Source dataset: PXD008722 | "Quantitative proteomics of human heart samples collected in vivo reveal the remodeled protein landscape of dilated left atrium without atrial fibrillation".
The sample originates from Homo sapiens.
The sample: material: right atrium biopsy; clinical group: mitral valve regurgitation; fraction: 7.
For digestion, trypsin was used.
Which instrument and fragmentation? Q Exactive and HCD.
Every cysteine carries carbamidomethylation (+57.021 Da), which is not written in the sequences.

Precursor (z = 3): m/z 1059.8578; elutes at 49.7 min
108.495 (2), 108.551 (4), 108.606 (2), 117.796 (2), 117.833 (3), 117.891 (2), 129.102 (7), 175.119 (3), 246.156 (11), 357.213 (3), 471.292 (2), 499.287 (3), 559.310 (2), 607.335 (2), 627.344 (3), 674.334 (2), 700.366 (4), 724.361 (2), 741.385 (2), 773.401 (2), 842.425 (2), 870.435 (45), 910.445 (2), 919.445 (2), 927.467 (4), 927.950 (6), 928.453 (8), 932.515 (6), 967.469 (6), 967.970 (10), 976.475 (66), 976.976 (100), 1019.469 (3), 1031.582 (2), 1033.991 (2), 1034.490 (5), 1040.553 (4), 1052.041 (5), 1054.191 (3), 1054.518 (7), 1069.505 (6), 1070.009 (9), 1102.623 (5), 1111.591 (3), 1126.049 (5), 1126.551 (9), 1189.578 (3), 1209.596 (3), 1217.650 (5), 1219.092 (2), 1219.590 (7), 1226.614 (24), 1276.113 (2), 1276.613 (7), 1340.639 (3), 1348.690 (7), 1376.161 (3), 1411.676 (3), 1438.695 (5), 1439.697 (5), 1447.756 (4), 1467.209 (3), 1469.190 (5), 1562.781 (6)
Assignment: KIDAAQNWLADPN(+0.98)GGPEGEEQIRGALAEAR
P(correct): 0.99
Mods: deamidation on N13; Chemical formula: C135H213N41O48; Calculated monoisotopic mass: 3176.5487 Da; Share of listed intensity explained: 76%; Order not shown by the fragments: K1-D3, G14-E17, G18-E19, E20-E28
Explained peaks: 175.119 -> y1; 246.156 -> y2; 357.213 -> b3; 471.292 -> a5; 499.287 -> b5; 607.335 -> y11++; 627.344 -> b6; 700.366 -> y13++; 724.361 -> b7-NH3; 741.385 -> b7; 870.435 -> y17++; 910.445 -> b8-NH3; 919.445 -> y18-NH3++; 927.467 -> b8; 927.950 -> y18++; 928.453 -> y18++ iso1; 967.469 -> y19-H2O++; 967.970 -> y19-NH3++; 976.475 -> y19++; 976.976 -> y19++ iso1; 1033.991 -> y20++; 1034.490 -> y20++ iso1; 1040.553 -> b9; 1069.505 -> y21++; 1070.009 -> y21++ iso1; 1111.591 -> b10; 1126.049 -> y22++; 1126.551 -> y22++ iso1; 1209.596 -> b11-NH3; 1219.092 -> y23++; 1226.614 -> b11; 1276.113 -> y24++; 1438.695 -> b13; 1439.697 -> b13 iso1